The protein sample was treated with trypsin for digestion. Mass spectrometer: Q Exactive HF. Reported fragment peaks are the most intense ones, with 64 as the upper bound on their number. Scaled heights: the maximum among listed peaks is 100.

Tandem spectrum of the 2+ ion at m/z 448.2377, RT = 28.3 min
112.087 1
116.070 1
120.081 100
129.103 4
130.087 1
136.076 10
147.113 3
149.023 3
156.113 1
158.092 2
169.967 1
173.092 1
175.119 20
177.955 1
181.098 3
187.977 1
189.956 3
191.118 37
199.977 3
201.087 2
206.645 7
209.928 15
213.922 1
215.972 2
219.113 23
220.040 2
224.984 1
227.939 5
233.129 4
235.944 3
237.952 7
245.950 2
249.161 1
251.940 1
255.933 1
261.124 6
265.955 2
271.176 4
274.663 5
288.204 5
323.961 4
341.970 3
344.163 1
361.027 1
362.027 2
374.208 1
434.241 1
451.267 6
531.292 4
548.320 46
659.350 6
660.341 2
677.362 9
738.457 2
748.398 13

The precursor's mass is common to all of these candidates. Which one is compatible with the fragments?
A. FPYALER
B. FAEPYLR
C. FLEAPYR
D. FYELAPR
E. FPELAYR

Answer: B, FAEPYLR.

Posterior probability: 0.99
Peak assignments: 175.12 is y1 +R | 288.20 is y2 +L | 451.27 is y3 +Y | 548.32 is y4 +P | 274.66 is y4^2+ | 677.36 is y5 +E | 748.40 is y6 +A | 219.11 is b2 +FA | 158.09 is y1-NH3 | 271.18 is y2-NH3 | 434.24 is y3-NH3 | 531.29 is y4-NH3 | 659.35 is y5-H2O | 660.34 is y5-NH3 | 191.12 is a2 | 173.09 is internal AE-CO | 201.09 is internal AE | 233.13 is internal PY-CO | 261.12 is internal PY | 374.21 is internal PYL | 112.09 is immonium R-NH3 | 120.08 is immonium F | 136.08 is immonium Y